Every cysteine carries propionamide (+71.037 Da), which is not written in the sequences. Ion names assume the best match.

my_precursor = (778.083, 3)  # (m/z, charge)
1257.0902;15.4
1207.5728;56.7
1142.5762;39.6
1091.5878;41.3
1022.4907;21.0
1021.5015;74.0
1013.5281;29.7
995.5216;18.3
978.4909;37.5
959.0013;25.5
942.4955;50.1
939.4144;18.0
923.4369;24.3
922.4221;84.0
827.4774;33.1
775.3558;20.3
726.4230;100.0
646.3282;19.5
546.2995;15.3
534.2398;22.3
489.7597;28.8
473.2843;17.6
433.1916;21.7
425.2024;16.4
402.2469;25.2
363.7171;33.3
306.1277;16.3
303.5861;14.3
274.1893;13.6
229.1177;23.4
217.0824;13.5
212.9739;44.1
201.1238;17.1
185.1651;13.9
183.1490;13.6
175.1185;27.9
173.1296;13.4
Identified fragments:
175.1185  y1 +R
473.2843  y4 +QIG
726.4230  y7 +PGV
363.7171  y7^2
827.4774  y8 +T
942.4955  y9 +D
1013.5281  y10 +A
1142.5762  y11 +E
978.4909  b10
489.7597  b10^2
1091.5878  b11 +I
546.2995  b11^2
995.5216  y10-18
217.0824  internal-DT
229.1177  internal-VE
Leading candidate: APASKAFTGFIVEADTPGVQIGR (0.90)
Molecular formula: C105H166N28O32; Explained intensity: 46%; Cleavages seen: 9 of 22; Protein: Medium-chain specific acyl-CoA dehydrogenase, mitochondrial (ACADM, Q3SZB4); Residues: 213-235; Organism: Bos taurus; Precursor neutral mass: 2331.227 Da
Probable second peptide in the scan: VTM[+15.9949]WVFEEDIGGR (2+, m/z 777.86): b2 201.1238, y4 402.2469, b4 534.2398, y7 775.3558, y8 922.4221, y10 1207.5728

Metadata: The sample was sourced from Bos taurus. The sample: strain: German Holstein; material: kidney cortex and medulla; medium: total mixed ration, 15% crude protein. The protein sample was treated with trypsin for digestion. Instrument | Q Exactive HF.